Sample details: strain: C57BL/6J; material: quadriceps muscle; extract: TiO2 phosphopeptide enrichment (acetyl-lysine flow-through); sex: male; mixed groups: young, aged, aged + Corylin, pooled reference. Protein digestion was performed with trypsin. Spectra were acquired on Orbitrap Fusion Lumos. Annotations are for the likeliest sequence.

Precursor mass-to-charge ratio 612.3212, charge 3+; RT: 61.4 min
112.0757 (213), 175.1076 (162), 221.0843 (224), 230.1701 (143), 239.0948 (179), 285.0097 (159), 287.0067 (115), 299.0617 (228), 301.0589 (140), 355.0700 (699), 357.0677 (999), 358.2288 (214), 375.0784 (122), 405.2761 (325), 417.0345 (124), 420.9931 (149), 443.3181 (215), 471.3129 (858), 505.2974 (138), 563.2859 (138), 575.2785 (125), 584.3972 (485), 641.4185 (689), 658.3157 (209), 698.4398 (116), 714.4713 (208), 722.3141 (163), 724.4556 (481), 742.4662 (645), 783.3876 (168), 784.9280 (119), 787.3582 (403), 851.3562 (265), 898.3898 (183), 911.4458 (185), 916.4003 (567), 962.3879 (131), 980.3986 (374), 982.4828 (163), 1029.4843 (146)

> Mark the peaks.
b2 358.23
b3 471.31
b4 584.40
b5 641.42
b6 742.47
b6-H2O 724.46
a3 443.32
a6 714.47
cleaved tag 230.17

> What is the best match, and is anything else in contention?
[TMT6plex]-AGLLGTLEEM[Oxidation]RDER [0.99]

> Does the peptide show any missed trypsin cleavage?
Missed cleavage count: 1; located after R11.